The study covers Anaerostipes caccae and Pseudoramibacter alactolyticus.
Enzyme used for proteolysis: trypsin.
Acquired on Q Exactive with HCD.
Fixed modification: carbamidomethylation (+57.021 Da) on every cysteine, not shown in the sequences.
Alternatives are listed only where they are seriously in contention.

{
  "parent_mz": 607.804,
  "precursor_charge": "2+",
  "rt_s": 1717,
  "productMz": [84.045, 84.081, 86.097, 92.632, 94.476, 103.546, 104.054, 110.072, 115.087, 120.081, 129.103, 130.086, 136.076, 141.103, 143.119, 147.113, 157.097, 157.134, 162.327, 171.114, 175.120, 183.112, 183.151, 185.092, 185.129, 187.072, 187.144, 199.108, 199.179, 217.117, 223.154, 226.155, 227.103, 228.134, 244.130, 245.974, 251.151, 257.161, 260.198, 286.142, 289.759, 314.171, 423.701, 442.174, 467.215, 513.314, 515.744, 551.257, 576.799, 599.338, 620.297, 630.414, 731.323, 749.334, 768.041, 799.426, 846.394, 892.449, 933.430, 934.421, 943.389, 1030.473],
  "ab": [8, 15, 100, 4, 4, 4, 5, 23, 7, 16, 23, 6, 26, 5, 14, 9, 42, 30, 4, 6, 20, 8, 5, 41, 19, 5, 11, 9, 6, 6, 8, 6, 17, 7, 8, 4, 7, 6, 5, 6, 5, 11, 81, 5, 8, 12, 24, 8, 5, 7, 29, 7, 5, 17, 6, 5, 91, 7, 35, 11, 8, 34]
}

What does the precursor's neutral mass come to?
A neutral mass of 1213.593 Da follows from (m/z − 1.00728) × 2.

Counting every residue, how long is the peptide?
Number of residues: 10.

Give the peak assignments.
86.097 (imm(L/I)), 846.394 (y6), 423.701 (y6^2), 157.097 (int(PS-CO)), 185.092 (int(PS)), 933.430 (y7), 1030.473 (y8), 157.134 (a2), 620.297 (y4), 515.744 (y8^2), 175.120 (y1), 185.129 (b2), 227.103 (int(PE)), 749.334 (y5), 199.108 (int(PE-CO)), 467.215 (y7^2), 84.045 (imm(E-H2O)), 551.257 (y9^2), 731.323 (y5-H2O), 104.054 (imm(M))

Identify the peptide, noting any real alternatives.
LAPSPEWMQR
P(correct): 0.99

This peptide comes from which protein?
Phenylalanine--tRNA ligase beta subunit (pheT, B0MJ29, Anaerostipes caccae), residues 244 to 253.

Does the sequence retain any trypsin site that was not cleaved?
None.

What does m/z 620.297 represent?
m/z 620.297 is identified as y4, representing the last 4 residues (WMQR), charge 1+.